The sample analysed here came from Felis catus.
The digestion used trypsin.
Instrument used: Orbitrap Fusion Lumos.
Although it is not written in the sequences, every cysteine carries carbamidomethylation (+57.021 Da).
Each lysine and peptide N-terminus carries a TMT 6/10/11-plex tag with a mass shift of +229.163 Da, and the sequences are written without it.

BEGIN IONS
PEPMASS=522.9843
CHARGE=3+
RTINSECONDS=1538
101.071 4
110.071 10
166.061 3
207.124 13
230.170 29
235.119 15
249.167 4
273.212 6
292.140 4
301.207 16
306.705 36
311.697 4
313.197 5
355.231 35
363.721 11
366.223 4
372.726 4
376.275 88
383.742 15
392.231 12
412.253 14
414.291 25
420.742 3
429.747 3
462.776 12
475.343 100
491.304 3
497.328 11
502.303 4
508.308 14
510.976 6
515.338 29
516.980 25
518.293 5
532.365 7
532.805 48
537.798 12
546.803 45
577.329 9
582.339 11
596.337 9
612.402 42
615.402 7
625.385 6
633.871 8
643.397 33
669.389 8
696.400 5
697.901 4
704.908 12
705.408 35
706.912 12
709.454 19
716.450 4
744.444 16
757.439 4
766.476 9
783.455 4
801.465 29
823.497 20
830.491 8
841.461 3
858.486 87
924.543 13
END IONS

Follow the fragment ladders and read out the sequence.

Given a precursor m/z of 522.9843 and a charge of 3+, the neutral mass equals 1565.931 Da.

Starting from water plus a proton (19.018), the y series reads from the C-terminus:
y1 376.275: +357.257 = K(+229.16)
y2 475.343: +99.068 = V
y3 612.402: +137.059 = H
y4 709.454: +97.052 = P
y5 766.476: +57.022 = G
y6 823.497: +57.021 = G
y7 924.543: +101.046 = T
Beyond the last y ion, up to the whole peptide (MH+): 642.40 = an unread stretch

Start at 1.007 (a proton) and follow the b series from the N-terminus:
b1 301.207: +300.200 = A with the terminal +229.16
b2 414.291: +113.084 = L/I
b3 515.338: +101.047 = T
b4 643.397: +128.059 = Q
b5 744.444: +101.047 = T
b6 801.465: +57.021 = G
b7 858.486: +57.021 = G

The sequence assigned to this spectrum is ALTQTGGPHVK, and its computed mass is 1565.930 Da. Note that the steps do not separate L from I.

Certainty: confident, 99%
Ions assigned:
mz,ion
475.343,y2
376.275,y1
858.486,b7
546.803,b9 2+
612.402,y3
306.705,y3 2+
355.231,y4 2+
643.397,b4
801.465,b6
515.338,b3
230.170,tag ion
516.980,precursor-H2O 3+
414.291,b2
823.497,y6
709.454,y4
301.207,b1
744.444,b5
235.119,internal-PH
383.742,y5 2+
412.253,y6 2+
207.124,internal-PH-CO
924.543,y7
462.776,y7 2+
537.798,b9-H2O 2+
497.328,b3-H2O
110.071,Imm-H
596.337,b10 2+
766.476,y5
577.329,y9 2+
830.491,a7
633.871,y10 2+
615.402,a4
625.385,b4-H2O
273.212,a1
518.293,y8-NH3 2+
783.455,b6-H2O
101.071,Imm-Q
716.450,a5
292.140,internal-GPH
841.461,b7-NH3